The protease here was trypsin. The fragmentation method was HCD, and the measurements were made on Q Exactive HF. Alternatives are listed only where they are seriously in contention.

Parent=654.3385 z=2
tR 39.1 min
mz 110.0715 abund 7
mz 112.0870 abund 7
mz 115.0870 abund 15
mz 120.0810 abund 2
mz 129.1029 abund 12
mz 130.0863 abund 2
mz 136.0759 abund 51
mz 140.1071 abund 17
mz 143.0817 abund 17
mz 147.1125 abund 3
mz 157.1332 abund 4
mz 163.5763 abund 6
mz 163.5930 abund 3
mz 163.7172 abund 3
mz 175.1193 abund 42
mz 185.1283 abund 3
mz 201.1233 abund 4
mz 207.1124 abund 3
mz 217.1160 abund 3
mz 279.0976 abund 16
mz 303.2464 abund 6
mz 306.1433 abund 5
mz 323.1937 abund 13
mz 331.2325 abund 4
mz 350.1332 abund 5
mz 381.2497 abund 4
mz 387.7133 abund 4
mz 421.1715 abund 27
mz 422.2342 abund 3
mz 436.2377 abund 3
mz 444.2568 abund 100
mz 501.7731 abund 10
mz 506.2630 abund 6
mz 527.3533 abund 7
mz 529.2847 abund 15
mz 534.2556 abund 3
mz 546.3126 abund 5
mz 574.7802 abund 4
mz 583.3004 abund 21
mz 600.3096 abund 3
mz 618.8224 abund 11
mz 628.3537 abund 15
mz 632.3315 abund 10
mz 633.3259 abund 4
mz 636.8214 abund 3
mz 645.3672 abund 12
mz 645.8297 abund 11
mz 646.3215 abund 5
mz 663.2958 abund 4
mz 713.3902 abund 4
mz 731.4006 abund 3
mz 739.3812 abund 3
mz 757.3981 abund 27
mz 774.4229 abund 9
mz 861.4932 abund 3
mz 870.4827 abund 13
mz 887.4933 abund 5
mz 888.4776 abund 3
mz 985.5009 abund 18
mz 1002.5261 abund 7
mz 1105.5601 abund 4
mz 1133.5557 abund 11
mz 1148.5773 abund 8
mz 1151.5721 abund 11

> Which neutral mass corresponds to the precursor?
The neutral mass is 1306.662 Da, from (m/z − 1.00728) × 2.

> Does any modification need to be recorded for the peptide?
No, none.

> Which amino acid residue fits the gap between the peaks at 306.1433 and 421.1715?
The gap comes to 115.0282. The residue that fits is aspartate (D), residue mass 115.0269.

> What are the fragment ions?
- 175.1193: y_1 +R
- 546.3126: y_4 +NTR
- 323.1937: y_5^2 +V
- 774.4229: y_6 +E
- 387.7133: y_6^2
- 887.4933: y_7 +I
- 444.2568: y_7^2
- 1002.5261: y_8 +D
- 501.7731: y_8^2
- 583.3004: y_9^2 +Y
- 618.8224: y_10^2 +A
- 143.0817: b_2 +AA
- 306.1433: b_3 +Y
- 421.1715: b_4 +D
- 534.2556: b_5 +I
- 663.2958: b_6 +E
- 1133.5557: b_10
- 529.2847: y_4-NH3
- 628.3537: y_5-NH3
- 757.3981: y_6-NH3
- 870.4827: y_7-NH3
- 985.5009: y_8-NH3
- 1148.5773: y_9-NH3
- 574.7802: y_9-NH3^2
- 115.0870: a_2
- 506.2630: a_5
- 1105.5601: a_10
- 645.8297: precursor-NH3^2
- 279.0976: internal YD
- 350.1332: internal AYD
- 112.0870: immonium R-NH3
- 136.0759: immonium Y

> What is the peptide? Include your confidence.
AAYDIEVNTRR, 99%

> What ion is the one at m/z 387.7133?
m/z 387.7133 represents y_6^2, namely the last 6 residues (EVNTRR), charge 2+.